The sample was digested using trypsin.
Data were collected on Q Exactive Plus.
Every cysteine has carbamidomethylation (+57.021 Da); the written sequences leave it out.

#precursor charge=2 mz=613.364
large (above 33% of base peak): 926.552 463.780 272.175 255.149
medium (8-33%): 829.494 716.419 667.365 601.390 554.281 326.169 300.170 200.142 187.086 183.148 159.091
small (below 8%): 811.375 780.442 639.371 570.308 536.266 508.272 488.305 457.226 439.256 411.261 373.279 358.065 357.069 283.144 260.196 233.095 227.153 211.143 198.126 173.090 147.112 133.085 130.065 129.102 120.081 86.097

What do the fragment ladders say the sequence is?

For the precursor at m/z 613.364 in charge state 2+, the neutral mass is 1224.713 Da.

Stepping through the y ions from the C-terminus, beginning from water plus a proton (19.018):
y1 147.112: +128.094 = K
y2 260.196: +113.084 = L/I
y3 373.279: +113.083 = L/I
y4 488.305: +115.026 = D
y5 601.390: +113.085 = L/I
y6 716.419: +115.029 = D
y7 829.494: +113.075 = L/I
y8 926.552: +97.058 = P
From the final y ion to the whole peptide (MH+): 299.17 = possibly L/I + W (order not shown)

The steps fix [gap 299.17]PLDLDLLK, where a mass stands for residues that they leave open. L stands for leucine or isoleucine, which have the same mass.

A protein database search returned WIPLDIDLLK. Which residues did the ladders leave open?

Gap 299.17 -> WI (299.163)
The peptide's calculated mass is 1224.712 Da.

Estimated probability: 0.99
Interpreted peaks: y1 = 147.112 | y2 = 260.196 | y3 = 373.279 | y4 = 488.305 | y5 = 601.390 | y6 = 716.419 | y7 = 829.494 | y8 = 926.552 | y8++ = 463.780 | b2 = 300.170 | y1-H2O = 129.102 | a2 = 272.175 | IP-CO internal = 183.148 | IP internal = 211.143 | PLD internal = 326.169 | IPLD internal = 439.256 | LDID internal = 457.226 | PLDID internal = 554.281 | PLDIDL internal = 667.365 | imm L/I = 86.097 | imm W = 159.091